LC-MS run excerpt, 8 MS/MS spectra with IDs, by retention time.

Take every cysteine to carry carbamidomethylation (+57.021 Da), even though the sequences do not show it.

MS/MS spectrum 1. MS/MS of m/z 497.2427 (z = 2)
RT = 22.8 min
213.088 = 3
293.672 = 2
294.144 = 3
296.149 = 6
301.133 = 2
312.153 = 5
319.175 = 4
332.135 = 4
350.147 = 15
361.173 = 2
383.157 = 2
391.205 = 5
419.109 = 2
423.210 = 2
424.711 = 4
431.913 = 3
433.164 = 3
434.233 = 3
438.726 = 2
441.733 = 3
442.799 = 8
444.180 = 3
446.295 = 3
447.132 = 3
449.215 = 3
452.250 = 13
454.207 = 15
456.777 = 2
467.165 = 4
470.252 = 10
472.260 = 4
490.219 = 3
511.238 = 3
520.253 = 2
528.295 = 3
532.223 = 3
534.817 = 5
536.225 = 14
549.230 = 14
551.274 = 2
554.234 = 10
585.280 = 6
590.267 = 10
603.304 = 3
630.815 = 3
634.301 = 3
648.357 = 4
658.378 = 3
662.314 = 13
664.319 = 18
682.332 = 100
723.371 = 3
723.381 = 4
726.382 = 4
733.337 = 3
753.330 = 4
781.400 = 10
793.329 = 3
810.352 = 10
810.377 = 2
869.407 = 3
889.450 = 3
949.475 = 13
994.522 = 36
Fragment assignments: y3 (470.252), y4 (585.280), y5 (682.332), y6 (781.400), y6^2+ (391.205), b2 (213.088), b3 (312.153), y5-18 (664.319), b3-18 (294.144), PDH internal (350.147), VPDH internal (449.215), PDHW internal (536.225)
Likeliest peptide: DPVPDHWK (firm)
Modifications: none | Share of listed intensity explained: 41% | Observed mass: 992.471 Da | Residues the ladder does not order: D1-P2, H6-K8

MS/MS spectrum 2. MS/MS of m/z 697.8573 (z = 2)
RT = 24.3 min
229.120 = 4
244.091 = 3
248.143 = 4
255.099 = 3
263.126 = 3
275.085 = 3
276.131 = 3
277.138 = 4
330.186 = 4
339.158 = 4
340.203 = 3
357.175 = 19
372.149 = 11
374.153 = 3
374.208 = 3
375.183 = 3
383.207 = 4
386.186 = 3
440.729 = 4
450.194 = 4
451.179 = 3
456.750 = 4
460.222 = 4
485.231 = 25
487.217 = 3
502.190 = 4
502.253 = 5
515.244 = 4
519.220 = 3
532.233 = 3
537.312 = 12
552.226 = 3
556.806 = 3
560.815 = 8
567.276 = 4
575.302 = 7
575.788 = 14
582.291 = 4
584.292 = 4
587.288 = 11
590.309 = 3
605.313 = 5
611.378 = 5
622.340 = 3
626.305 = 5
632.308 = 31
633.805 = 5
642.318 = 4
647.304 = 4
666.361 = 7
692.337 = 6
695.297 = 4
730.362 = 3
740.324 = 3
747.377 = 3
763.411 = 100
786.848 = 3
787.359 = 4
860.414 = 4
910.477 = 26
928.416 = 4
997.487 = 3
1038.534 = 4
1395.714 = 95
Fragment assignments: y4 (537.312), y5 (666.361), y6 (763.411), y7 (910.477), y8 (1038.534), b2 (229.120), b3 (357.175), b4 (485.231), b5 (632.308), DQ internal (244.091), QF internal (276.131), DQQ internal (372.149), DQQF internal (519.220)
Likeliest peptide: LDQQFPEAYKR (firm)
Modifications: none | Share of listed intensity explained: 44% | Observed mass: 1393.700 Da | Residues the ladder does not order: L1-D2, A8-R11

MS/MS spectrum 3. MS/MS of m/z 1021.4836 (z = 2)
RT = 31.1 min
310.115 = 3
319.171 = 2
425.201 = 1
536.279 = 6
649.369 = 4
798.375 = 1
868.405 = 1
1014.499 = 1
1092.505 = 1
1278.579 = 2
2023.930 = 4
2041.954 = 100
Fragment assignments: y3 (319.171), y8 (868.405), y10 (1092.505), y12 (1278.579), b3 (310.115), b5 (536.279), b6 (649.369), p (2041.954)
Likeliest peptide: GDHLILDADSHASIYDGSR (good)
Modifications: none | Share of listed intensity explained: 94% | Observed mass: 2040.953 Da | Residues the ladder does not order: G1-H3, A8-D9, S10-H11, A12-D16, G17-R19

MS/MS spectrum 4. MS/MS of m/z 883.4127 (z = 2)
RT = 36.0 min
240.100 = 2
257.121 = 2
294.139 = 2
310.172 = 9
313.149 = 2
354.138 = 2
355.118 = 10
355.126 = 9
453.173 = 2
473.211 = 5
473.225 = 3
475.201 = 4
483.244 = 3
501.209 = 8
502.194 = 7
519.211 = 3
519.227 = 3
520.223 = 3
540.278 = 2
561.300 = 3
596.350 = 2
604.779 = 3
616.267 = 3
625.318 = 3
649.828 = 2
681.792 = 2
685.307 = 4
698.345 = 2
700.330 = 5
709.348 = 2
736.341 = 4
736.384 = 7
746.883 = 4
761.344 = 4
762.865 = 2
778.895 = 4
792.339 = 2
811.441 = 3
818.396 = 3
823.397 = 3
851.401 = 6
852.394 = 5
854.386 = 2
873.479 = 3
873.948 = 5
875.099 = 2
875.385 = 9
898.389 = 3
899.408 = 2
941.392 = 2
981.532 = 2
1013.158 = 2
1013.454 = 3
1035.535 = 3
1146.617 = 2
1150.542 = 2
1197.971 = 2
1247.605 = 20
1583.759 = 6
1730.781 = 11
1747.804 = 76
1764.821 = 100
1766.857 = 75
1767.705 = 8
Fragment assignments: y2 (310.172), y6 (736.384), y7 (851.401), y9 (1035.535), y10 (1150.542), y11 (1247.605), b2 (257.121), b4 (519.227), b5 (616.267), b2-17 (240.100), b3-18 (354.138), b3-17 (355.126), b4-18 (501.209), b4-17 (502.194), b8-17 (898.389)
Likeliest peptide: QQDFPDAIDFHAAYK (firm)
Modifications: none | Share of listed intensity explained: 17% | Observed mass: 1764.811 Da | Residues the ladder does not order: D3-F4, A7-I8, F10-A13, Y14-K15

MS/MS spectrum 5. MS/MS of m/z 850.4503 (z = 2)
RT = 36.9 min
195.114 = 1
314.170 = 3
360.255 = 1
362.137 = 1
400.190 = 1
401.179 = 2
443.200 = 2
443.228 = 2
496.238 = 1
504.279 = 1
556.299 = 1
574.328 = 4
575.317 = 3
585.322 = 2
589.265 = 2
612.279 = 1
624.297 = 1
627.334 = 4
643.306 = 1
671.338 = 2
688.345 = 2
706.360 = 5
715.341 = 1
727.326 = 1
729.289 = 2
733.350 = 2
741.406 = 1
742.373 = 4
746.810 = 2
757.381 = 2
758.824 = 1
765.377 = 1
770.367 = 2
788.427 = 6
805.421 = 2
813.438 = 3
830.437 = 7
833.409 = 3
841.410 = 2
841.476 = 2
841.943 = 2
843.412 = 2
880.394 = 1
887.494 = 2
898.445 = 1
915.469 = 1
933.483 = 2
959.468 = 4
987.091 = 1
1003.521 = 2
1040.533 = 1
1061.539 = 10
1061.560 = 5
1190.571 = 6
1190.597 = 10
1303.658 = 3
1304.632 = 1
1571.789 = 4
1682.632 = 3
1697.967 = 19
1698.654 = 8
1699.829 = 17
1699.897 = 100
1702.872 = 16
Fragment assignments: y8 (788.427), y9 (887.494), y16 (1571.789), b4 (443.228), b5 (556.299), b6 (671.338), b7 (742.373), b12-18^2+ (575.317), p-17^2+ (841.943), p (1699.897)
Likeliest peptide: KQGELDAAVAALTAEGR (good)
Modifications: none | Share of listed intensity explained: 40% | Observed mass: 1698.886 Da | Residues the ladder does not order: Q2-E4, A10-R17

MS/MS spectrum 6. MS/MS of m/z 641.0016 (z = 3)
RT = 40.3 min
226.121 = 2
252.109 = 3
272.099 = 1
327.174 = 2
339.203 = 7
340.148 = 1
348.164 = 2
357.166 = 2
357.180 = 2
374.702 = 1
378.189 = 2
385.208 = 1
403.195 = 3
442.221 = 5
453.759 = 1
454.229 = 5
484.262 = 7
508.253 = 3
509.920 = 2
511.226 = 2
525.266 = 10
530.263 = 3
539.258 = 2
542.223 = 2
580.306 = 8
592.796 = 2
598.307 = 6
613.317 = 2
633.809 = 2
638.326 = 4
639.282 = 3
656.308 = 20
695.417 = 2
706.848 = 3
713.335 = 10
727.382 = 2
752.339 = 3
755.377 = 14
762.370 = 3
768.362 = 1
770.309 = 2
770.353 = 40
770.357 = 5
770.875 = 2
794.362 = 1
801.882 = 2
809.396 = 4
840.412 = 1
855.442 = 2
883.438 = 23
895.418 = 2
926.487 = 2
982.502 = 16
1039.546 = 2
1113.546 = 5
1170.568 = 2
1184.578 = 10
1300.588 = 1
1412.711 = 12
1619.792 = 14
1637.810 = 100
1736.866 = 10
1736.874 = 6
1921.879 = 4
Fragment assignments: y4 (484.262), y6 (598.307), y7 (713.335), y7^2+ (357.166), y8 (770.353), y9 (883.438), y9^2+ (442.221), y10 (982.502), y11 (1113.546), y12 (1184.578), y12^2+ (592.796), y14 (1412.711), y14^2+ (706.848), y15^2+ (770.875), y16 (1637.810), y17 (1736.874), y6-18 (580.306), y7-18^2+ (348.164), y8-18 (752.339), y15-17^2+ (762.370), y16-18 (1619.792), GGH internal (252.109), PQL internal (339.203), VLGD internal (385.208), PQLD internal (454.229), PQLDA internal (525.266), PQLDAM internal (656.308)
Likeliest peptide: ALVPQLDAMVLGDGGHATR (firm)
Modifications: none | Share of listed intensity explained: 77% | Observed mass: 1919.983 Da | Residues the ladder does not order: A1-L2, L6-D7, H16-R19

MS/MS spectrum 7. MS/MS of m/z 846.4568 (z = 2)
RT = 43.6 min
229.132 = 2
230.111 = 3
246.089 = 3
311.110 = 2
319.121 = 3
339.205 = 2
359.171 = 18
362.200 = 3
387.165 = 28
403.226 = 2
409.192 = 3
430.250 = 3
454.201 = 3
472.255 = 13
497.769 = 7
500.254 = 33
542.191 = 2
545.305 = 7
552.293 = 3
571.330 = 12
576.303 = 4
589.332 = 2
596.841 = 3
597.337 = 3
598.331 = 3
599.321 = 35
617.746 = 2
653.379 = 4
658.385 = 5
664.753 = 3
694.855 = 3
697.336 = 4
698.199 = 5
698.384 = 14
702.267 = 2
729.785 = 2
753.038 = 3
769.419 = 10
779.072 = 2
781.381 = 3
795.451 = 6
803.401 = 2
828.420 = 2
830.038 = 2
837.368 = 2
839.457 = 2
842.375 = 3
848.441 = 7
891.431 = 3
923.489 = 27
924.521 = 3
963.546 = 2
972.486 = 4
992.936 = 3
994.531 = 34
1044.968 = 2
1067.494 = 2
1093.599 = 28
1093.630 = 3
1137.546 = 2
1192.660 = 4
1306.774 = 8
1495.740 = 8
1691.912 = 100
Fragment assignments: y3 (362.200), y5 (576.303), y8 (923.489), y9 (994.531), y9^2+ (497.769), y10 (1093.599), y11 (1192.660), y11^2+ (596.841), y12^2+ (653.379), b4 (387.165), b5 (500.254), b6 (599.321), b7 (698.384), b8 (769.419), a4 (359.171), a5 (472.255), p (1691.912), y11^2+ isotope (597.337)
Likeliest peptide: (-17.03)-QAGFLVVAPLHVDSQK (good)
Modifications: cyclisation to pyroglutamate on the N-terminus | Share of listed intensity explained: 70% | Observed mass: 1690.899 Da | Residues the ladder does not order: Q1-F4, P9-H11, V12-D13, S14-K16

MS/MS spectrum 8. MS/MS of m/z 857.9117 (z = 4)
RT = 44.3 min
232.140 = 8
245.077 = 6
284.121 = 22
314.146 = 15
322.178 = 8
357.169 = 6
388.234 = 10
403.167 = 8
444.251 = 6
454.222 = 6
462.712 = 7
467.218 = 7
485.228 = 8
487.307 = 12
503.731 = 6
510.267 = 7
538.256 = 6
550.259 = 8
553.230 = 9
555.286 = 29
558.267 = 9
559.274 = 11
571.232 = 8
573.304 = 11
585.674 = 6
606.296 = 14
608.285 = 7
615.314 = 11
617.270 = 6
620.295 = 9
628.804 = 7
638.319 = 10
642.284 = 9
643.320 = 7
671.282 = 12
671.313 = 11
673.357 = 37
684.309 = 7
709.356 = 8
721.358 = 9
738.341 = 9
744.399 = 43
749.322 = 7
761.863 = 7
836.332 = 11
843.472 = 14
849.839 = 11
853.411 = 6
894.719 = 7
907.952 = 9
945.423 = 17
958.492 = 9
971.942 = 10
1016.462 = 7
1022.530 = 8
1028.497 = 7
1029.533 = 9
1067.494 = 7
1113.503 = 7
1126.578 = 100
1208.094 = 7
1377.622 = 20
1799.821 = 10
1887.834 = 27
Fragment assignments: y4 (388.234), y5 (487.307), y7 (673.357), y8 (744.399), y9 (843.472), y10 (958.492), y11 (1029.533), y12 (1126.578), y19^2+ (907.952), b4 (314.146), b7 (555.286), b11 (945.423), b13 (1113.503), b20 (1887.834), b7-17 (538.256), p-18^4+ (853.411), ED internal (245.077), DPA internal (284.121), PATGED internal (571.232)
Likeliest peptide: AGQGAGLSSTDPATGEDVWSAATATPADVADAVAAAR (good)
Modifications: none | Share of listed intensity explained: 50% | Observed mass: 3427.618 Da | Residues the ladder does not order: A1-G4, A5-L7, S8-D11, P12-A13, T14-V18, W19-S20, A21-T25, D31-A32, A34-R37

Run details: The analysed material came from Caulobacter vibrioides NA1000. The sample: strain: NA1000; material: whole cells. The peptides result from digestion with trypsin. Measured on timsTOF Pro.